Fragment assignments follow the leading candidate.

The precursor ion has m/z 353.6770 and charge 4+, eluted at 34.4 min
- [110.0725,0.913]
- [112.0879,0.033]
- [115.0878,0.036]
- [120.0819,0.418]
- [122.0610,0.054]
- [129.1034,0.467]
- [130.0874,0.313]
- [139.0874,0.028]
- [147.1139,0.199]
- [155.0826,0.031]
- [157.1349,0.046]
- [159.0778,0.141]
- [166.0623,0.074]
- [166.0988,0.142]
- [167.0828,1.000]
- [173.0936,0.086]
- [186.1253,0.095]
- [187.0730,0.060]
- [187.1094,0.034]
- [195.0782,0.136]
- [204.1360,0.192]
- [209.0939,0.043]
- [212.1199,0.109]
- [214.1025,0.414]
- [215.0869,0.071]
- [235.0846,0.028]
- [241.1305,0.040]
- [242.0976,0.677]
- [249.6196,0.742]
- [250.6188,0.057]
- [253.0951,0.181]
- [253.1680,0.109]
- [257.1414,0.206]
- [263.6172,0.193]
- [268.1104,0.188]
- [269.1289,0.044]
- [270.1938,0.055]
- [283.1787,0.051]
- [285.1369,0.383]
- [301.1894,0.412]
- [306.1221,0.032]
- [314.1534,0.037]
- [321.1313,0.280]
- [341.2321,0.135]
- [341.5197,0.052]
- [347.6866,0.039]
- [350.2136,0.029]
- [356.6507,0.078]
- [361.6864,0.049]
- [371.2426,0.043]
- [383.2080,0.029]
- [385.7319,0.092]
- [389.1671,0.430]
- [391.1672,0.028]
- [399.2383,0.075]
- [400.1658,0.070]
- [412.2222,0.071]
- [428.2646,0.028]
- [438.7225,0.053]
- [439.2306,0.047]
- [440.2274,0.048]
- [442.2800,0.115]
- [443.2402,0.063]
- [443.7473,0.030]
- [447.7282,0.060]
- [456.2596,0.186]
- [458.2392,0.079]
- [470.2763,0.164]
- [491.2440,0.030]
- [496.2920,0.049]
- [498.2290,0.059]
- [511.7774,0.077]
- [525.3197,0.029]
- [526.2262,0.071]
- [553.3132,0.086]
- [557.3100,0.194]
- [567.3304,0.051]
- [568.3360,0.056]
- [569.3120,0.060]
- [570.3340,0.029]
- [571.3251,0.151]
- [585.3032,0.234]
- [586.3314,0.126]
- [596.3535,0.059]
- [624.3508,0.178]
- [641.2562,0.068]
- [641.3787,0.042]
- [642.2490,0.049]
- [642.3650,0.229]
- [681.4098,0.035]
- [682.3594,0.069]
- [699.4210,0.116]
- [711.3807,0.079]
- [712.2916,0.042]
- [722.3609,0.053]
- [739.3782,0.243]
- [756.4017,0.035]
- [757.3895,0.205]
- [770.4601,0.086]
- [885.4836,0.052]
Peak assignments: [(110.0725, "H immonium"), (112.0879, "R-NH3 immonium"), (120.0819, "F immonium"), (129.1034, "y1-H2O"), (130.0874, "y1-NH3"), (147.1139, "y1"), (186.1253, "y2-H2O"), (187.1094, "y2-NH3"), (204.1360, "y2"), (215.0869, "a2"), (283.1787, "y3-H2O"), (301.1894, "y3"), (341.2321, "internal-ALR"), (341.5197, "y9 3+"), (350.2136, "y6 2+"), (383.2080, "internal-REP"), (385.7319, "y7 2+"), (399.2383, "internal-LRE"), (400.1658, "internal-FHD"), (412.2222, "y4-H2O"), (440.2274, "internal-REPG"), (456.2596, "internal-DALR"), (470.2763, "internal-ALRE"), (496.2920, "internal-LREP"), (511.7774, "y9 2+"), (569.3120, "y5-NH3"), (586.3314, "y5"), (681.4098, "y6-H2O"), (699.4210, "y6"), (770.4601, "y7"), (885.4836, "y8")]
Peptide call: [-17.0265]-QMFHDALREPGK
Match probability: 99%
Modifications: cyclisation to pyroglutamate on the N-terminus
Formula: C62H94N18O18S
Monoisotopic mass: 1410.6714 Da
Error: +5.3 ppm
Explained intensity: 34%
Bond coverage: 8 of 11
Taxon: Homo sapiens
Precursor neutral mass: 1410.679 Da
Stretches of unproven order: Q1-F3, R8-E9

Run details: Taxon: Homo sapiens. The enzyme used for digestion was trypsin. Fragment ions were generated by HCD.